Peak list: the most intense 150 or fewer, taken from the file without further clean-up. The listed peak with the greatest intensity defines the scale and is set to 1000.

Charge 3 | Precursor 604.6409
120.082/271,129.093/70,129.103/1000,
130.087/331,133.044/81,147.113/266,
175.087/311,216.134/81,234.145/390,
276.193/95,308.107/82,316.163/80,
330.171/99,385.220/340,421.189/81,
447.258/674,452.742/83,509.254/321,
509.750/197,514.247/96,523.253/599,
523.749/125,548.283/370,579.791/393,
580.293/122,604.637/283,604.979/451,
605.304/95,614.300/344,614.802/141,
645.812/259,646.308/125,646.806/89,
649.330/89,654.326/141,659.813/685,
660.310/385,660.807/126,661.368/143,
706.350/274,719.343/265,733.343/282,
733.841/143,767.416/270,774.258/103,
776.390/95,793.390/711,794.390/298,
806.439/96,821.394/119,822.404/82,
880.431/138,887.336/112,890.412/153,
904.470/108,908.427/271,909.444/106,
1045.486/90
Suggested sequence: RIDYLC(+57.02)SHLC(+57.02)FLSK
Assignment confidence: secure
PTMs: carbamidomethylation on C6 and carbamidomethylation on C10 | Molecular formula: C80H126N22O22S2 | Backbone bonds with an ion: 11 of 13 | Measured neutral mass: 1810.901 Da
Annotated peaks: y1 147.113, y2 234.145, y5 654.326, y6 767.416, y7 904.470, y7++ 452.742, b3 385.220, b4 548.283, b5 661.368, b6 821.394, b7 908.427, b8 1045.486, b8++ 523.253, b9++ 579.791, b10++ 659.813, b11++ 733.343, y1-H2O 129.103, y1-NH3 130.087, y2-H2O 216.134, b7-H2O 890.412, b8-H2O++ 514.247, a7 880.431, precursor+++ 604.637, int. C(+57.02)F 308.107, int. LC(+57.02)F 421.189, imm F 120.082, imm C(cam) 133.044, b9++ isotope 580.293, b10++ isotope 660.310, b10++ 2nd isotope 660.807, b11++ isotope 733.841, b6 isotope 822.404

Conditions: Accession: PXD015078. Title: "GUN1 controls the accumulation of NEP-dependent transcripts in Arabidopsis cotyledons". In terms of species, the sample is from Arabidopsis thaliana. The sample was digested using trypsin. Mass spectrometer used: Q Exactive.